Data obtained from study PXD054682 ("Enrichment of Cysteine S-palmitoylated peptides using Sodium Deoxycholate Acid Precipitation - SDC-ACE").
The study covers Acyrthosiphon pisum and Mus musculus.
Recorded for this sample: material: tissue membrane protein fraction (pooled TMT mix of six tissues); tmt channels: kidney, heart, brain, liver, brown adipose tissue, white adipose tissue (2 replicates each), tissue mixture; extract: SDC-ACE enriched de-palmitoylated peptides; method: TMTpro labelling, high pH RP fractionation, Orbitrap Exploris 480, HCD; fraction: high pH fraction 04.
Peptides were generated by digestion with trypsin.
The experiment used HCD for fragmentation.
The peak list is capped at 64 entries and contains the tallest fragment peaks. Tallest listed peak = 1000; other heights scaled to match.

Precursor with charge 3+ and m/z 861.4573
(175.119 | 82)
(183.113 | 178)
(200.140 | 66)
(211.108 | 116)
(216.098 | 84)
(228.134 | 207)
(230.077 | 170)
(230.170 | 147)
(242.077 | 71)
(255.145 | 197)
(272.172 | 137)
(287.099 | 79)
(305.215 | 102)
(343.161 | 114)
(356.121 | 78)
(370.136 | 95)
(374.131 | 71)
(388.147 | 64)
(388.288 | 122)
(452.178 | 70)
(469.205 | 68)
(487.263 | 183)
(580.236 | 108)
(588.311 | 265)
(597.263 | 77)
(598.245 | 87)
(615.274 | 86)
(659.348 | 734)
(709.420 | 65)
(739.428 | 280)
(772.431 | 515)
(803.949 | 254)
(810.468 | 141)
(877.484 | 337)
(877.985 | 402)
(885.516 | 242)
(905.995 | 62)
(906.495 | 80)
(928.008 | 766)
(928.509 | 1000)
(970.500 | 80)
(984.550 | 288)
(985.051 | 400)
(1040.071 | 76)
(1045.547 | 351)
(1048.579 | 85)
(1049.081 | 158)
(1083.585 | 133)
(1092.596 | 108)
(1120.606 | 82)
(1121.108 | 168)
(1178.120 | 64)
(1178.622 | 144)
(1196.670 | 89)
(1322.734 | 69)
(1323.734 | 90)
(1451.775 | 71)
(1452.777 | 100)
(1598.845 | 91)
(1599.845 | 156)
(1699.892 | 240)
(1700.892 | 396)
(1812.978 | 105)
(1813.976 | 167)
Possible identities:
- LNDGSQITFEK(tmtpro)C(cam)LIATGGTPR [99%]
Formula: C105[13C]7H185N29[15N]2O36S
Precursor mass error: +0.2 ppm
Matched intensity: 76%
Bonds covered: 16 of 20
Source protein: Apoptosis-inducing factor 1, mitochondrial (Aifm1, Q9Z0X1)
Position in protein: 244-264
Organism: Mus musculus
Precursor neutral mass: 2581.350 Da
Order not fixed by the main ion series: L1-N2, G4-S5, G17-T19
Ion assignments: 175.119 = y1+, 200.140 = a2+, 211.108 = b2-NH3+, 216.098 = internal SQ, 228.134 = b2+, 230.077 = internal ND, 255.145 = y2-NH3+, 272.172 = y2+, 287.099 = internal NDG, 305.215 = whole tag, 343.161 = b3+, 374.131 = internal NDGS, 388.147 = internal DGSQ, 469.205 = b5-H2O+, 487.263 = y5+, 588.311 = y6+, 597.263 = b6-H2O+, 598.245 = b6-NH3+, 615.274 = b6+, 659.348 = y7+, 709.420 = internal FEK(tmtpro), 739.428 = y11++, 772.431 = y8+, 803.949 = y12++, 810.468 = internal TFEK(tmtpro), 877.484 = y13++, 877.985 = y13++ iso1, 885.516 = y9+, 928.008 = y14++, 928.509 = y14++ iso1, 984.550 = y15++, 985.051 = y15++ iso1, 1040.071 = y16-NH3++, 1045.547 = y10+, 1048.579 = y16++, 1049.081 = y16++ iso1, 1083.585 = y17-NH3++, 1120.606 = y18++, 1121.108 = y18++ iso1, 1178.120 = y19++, 1178.622 = y19++ iso1